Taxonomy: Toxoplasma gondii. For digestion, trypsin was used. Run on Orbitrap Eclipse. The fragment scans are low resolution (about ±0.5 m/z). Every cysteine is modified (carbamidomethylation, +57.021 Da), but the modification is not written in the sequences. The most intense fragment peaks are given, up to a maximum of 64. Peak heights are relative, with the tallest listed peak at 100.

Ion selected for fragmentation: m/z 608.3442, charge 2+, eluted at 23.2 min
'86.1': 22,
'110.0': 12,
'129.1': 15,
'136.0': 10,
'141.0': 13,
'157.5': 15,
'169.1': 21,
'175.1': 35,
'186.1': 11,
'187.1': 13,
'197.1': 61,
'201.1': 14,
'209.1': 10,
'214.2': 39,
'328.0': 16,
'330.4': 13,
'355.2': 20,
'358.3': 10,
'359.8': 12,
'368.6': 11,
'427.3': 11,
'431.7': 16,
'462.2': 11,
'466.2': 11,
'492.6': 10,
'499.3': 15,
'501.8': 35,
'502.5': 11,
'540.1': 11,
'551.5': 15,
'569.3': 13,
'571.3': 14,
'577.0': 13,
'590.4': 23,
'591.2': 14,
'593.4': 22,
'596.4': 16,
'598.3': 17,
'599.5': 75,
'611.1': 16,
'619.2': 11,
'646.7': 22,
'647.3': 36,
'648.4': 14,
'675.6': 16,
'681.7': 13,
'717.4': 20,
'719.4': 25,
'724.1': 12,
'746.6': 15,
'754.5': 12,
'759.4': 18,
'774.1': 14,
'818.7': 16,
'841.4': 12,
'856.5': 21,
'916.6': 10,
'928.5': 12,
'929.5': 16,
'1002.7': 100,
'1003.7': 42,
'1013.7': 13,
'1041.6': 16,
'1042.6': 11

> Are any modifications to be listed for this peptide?
Modifications to report: none.

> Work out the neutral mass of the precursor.
Take the m/z, subtract 1.00728, multiply what remains by 2, and you get 1214.674 Da.

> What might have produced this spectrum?
GRPSVASVSSLR, probability 99%

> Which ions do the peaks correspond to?
86.1 imm(L/I); 175.1 y1; 186.1 a2; 197.1 b2-NH3; 214.2 b2; 462.2 y4; 501.8 y10++; 599.5 precursor-H2O++; 648.4 y6; 719.4 y7; 754.5 b8; 841.4 b9; 928.5 b10; 1002.7 y10; 1003.7 y10 isotope; 1041.6 b11; 1042.6 b11 isotope